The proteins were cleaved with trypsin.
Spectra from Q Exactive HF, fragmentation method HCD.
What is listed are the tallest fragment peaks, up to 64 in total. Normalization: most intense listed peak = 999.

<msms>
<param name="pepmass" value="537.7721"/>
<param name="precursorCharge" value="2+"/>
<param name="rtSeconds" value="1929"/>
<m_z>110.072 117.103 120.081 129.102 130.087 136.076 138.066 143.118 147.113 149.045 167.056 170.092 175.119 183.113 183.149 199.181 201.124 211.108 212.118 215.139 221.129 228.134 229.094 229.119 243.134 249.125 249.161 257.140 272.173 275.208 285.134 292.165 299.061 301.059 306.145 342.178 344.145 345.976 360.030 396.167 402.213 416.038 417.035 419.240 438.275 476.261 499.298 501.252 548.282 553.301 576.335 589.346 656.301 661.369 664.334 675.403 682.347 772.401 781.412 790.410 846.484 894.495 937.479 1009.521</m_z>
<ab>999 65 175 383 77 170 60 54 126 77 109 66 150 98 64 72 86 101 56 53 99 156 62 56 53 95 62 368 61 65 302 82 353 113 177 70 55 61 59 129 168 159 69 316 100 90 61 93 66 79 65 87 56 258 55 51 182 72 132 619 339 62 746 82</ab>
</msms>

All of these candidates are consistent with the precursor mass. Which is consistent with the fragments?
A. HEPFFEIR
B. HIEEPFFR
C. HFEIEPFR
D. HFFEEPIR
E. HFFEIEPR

C = HFEIEPFR. Matched b and y ions: 2 for A, 2 for B, 8 for C, 4 for D and 5 for E.

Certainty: 99%
Matched peaks: 175.119 [y1], 419.240 [y3], 548.282 [y4], 661.369 [y5], 790.410 [y6], 937.479 [y7], 285.134 [b2], 656.301 [b5], 402.213 [y3-NH3], 772.401 [y6-H2O], 396.167 [b3-H2O], 257.140 [a2], 215.139 [int(EI-CO)], 243.134 [int(EI)], 110.072 [Imm-H], 120.081 [Imm-F]